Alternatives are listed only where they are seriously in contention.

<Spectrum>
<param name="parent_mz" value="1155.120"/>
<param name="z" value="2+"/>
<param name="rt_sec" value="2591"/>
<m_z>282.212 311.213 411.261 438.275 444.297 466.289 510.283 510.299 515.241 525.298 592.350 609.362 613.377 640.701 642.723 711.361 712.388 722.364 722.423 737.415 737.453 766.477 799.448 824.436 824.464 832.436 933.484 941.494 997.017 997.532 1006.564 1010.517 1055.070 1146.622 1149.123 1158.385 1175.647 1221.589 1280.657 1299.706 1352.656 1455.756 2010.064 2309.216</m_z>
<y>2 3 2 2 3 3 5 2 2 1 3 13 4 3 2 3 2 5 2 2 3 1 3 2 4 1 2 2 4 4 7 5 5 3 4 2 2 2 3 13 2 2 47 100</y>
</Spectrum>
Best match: Q(+0.98)AVPLVQSDAPLVGTGMEAVVAR
Posterior probability: 85%
Other contenders: nothing close
PTMs: deamidation on Q1 | Bonds covered: 10 of 22 | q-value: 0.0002 | Protein: DNA-directed RNA polymerase subunit beta (rpoB, B8GZW7) | Species: Caulobacter vibrioides | Measured neutral mass: 2308.225 Da
Interpreted peaks:
y4	444.297
b5	510.299
b6	609.362
b7	737.415
b8	824.464
y8	832.436
y9	933.484
y20-NH3²⁺	997.017
b10	1010.517
y21²⁺	1055.070
y13	1299.706
y20	2010.064
precursor	2309.216

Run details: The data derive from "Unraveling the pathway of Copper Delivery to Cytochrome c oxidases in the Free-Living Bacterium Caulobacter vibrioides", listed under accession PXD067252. The sample material stems from Caulobacter vibrioides NA1000. The sample: strain: NA1000; material: whole cells. Enzyme used for proteolysis: trypsin. For these measurements the instrument was timsTOF Pro.